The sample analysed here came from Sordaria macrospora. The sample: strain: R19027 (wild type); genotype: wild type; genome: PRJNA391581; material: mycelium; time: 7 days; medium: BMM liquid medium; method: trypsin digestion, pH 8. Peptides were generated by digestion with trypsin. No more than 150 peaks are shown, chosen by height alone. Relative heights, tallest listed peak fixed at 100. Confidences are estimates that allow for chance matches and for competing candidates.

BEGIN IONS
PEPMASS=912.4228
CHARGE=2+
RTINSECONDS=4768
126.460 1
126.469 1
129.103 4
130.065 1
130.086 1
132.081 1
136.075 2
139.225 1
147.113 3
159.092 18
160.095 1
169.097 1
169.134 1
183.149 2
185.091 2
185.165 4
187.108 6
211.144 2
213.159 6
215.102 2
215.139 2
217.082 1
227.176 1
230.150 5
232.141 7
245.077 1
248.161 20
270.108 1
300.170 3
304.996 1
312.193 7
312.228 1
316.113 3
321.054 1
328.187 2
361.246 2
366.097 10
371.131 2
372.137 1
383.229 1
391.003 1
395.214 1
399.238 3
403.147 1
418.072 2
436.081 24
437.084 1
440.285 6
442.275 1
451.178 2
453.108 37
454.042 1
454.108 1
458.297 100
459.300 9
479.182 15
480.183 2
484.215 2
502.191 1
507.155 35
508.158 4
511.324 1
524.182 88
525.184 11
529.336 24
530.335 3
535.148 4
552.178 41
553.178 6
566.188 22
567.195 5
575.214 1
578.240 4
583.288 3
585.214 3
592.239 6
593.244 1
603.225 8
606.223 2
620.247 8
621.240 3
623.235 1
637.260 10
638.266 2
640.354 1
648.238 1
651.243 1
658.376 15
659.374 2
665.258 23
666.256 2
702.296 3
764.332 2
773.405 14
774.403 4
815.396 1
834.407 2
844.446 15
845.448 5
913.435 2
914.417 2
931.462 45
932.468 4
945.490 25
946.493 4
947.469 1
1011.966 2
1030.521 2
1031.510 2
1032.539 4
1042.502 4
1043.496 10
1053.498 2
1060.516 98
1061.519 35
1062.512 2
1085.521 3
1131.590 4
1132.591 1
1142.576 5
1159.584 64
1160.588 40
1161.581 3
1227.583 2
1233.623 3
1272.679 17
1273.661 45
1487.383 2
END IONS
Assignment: WC[+47.9847]DVLVDTADEAPLTK
Estimated confidence: fairly high
Mods: trioxidation on C2; Explained intensity: 72%; Backbone bonds with an ion: 13 of 15; Protein match: Fruit body lectin homologue (tap1, Q50IV4); Stretches of unproven order: W1-D3
Labelled peaks: {"129.103": "y1-H2O", "130.086": "y1-NH3", "147.113": "y1", "159.092": "imm W", "160.095": "imm W+i", "169.097": "int(AP)", "183.149": "int(PL-CO)", "185.165": "int(VL-CO)", "187.108": "int(DV-CO)", "211.144": "int(PL)", "213.159": "int(VL)", "215.102": "int(DV)", "215.139": "int(LT)", "217.082": "int(DT)", "230.150": "y2-H2O", "245.077": "int(DE)", "248.161": "y2", "312.193": "int(PLT)", "312.228": "int(VLV)", "316.113": "int(ADE)", "328.187": "int(DVL)", "361.246": "y3", "366.097": "int(C[+47.9847]DV)", "383.229": "int(APLT)", "403.147": "int(DTAD)", "440.285": "y4-H2O", "453.108": "b3", "454.108": "b3+i", "458.297": "y4", "459.300": "y4+i", "479.182": "int(C[+47.9847]DVL)", "480.183": "int(C[+47.9847]DVL)+i", "511.324": "y5-H2O", "524.182": "a4", "525.184": "a4+i", "529.336": "y5", "530.335": "y5+i", "552.178": "b4", "553.178": "b4+i", "658.376": "y6", "659.374": "y6+i", "665.258": "b5", "666.256": "b5+i", "764.332": "b6", "773.405": "y7", "774.403": "y7+i", "844.446": "y8", "845.448": "y8+i", "945.490": "y9", "946.493": "y9+i", "1042.502": "y10-H2O", "1043.496": "y10-NH3", "1060.516": "y10", "1061.519": "y10+i", "1159.584": "y11", "1160.588": "y11+i", "1161.581": "y11+2i", "1272.679": "y12"}